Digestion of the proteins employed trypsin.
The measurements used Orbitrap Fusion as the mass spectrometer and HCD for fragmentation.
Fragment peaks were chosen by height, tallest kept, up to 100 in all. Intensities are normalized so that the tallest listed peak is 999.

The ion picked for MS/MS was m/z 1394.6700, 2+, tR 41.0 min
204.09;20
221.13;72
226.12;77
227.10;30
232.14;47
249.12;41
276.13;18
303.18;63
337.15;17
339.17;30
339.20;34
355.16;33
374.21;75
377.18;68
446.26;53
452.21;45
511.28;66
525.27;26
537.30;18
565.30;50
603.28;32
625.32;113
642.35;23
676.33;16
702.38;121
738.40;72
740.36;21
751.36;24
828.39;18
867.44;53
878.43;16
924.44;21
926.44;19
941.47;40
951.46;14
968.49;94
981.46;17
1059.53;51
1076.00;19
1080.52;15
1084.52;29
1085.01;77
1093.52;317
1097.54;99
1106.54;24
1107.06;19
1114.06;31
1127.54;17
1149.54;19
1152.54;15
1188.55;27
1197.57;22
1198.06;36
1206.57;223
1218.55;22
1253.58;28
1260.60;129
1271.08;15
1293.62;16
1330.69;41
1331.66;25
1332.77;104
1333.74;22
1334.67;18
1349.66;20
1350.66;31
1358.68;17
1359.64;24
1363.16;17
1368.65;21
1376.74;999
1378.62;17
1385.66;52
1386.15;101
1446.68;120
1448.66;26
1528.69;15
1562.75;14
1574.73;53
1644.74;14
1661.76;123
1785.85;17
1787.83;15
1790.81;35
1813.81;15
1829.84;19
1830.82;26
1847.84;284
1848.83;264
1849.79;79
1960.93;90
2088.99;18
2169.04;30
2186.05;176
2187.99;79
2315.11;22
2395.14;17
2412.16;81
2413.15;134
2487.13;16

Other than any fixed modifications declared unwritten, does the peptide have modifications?
Nope.

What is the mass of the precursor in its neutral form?
The expression (m/z − 1.00728) × 2 evaluates to 2787.325 Da.

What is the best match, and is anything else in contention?
TFQPEPQIGESQWYETEINHAAGR
Match confidence: 0.90
Alternative assignments: nothing close

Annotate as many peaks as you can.
221.13: a2 | 226.12: int. QP | 227.10: int. PE | 232.14: y2 | 249.12: b2 | 276.13: int. FQ | 303.18: y3 | 337.15: int. QPE-18 | 339.20: int. PQI | 355.16: int. QPE | 374.21: y4 | 377.18: b3 | 511.28: y5 | 525.27: int. PQIGE | 565.30: int. PEPQI | 603.28: b5 | 625.32: y6 | 738.40: y7 | 828.39: b7 | 867.44: y8 | 924.44: b8-17 | 941.47: b8 | 951.46: y9-17 | 968.49: y9 | 981.46: b9-17 | 1080.52: y10-17 | 1084.52: y19-18(2+) | 1085.01: y19-17(2+) | 1093.52: y19(2+) | 1097.54: y10 | 1127.54: b10 | 1149.54: y20-17(2+) | 1198.06: y21-17(2+) | 1206.57: y21(2+) | 1260.60: y11 | 1385.66: precursor-18(2+) | 1386.15: precursor-17(2+) | 1446.68: y12 | 1528.69: b13 | 1574.73: y13 | 1644.74: y14-17 | 1661.76: y14 | 1790.81: y15 | 1829.84: y16-18 | 1830.82: y16-17 | 1847.84: y16 | 1960.93: y17 | 2088.99: y18 | 2186.05: y19 | 2412.16: y21 | 2413.15: y21 iso1